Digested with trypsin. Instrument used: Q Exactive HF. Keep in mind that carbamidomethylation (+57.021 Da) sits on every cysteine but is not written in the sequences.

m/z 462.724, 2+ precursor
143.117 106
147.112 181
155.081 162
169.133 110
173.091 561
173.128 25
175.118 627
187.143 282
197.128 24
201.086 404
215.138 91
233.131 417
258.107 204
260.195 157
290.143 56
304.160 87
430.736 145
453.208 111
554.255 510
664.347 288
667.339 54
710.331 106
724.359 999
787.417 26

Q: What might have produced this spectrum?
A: AEGLTYN(+0.98)R
Estimated probability: 99%

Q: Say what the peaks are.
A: a2 at 173.091, y1 at 175.118, internal LT-CO at 187.143, internal LT-H2O at 197.128, b2 at 201.086, internal LT at 215.138, b3 at 258.107, y2 at 290.143, y3 at 453.208, y4 at 554.255, y5 at 667.339, y6 at 724.359